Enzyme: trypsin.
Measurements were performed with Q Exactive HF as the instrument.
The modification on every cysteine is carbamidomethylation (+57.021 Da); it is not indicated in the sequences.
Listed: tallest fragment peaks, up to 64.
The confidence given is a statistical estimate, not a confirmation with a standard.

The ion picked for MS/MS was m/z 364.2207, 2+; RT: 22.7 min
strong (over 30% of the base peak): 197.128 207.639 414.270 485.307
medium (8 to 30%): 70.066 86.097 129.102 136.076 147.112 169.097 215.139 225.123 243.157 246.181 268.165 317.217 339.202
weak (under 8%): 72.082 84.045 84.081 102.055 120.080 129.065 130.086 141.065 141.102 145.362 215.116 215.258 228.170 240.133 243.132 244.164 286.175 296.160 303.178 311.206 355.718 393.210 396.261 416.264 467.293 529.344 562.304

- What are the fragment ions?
  414.270 y4, 207.639 y4^2+, 485.307 y5, 215.139 a2, 86.097 imm. L/I, 246.181 y2, 147.112 y1, 268.165 PAV internal, 169.097 AP internal, 317.217 y3, 70.066 imm. P, 225.123 b2-H2O, 243.157 y5^2+, 129.102 y1-H2O, 339.202 APAV internal, 102.055 a1, 130.086 y1-NH3, 84.045 imm. E-H2O, 141.102 AP-CO internal, 240.133 APA internal, 296.160 b3-H2O, 393.210 b4-H2O, 243.132 b2, 84.081 imm. K-NH3, 286.175 a3, 228.170 y2-H2O, 72.082 imm. V, 396.261 y4-H2O

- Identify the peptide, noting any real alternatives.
  - ELAPAVK - 0.95

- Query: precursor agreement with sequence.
  Calculated m/z 364.2211 implies an error of -1.0 ppm.

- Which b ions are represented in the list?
  b2.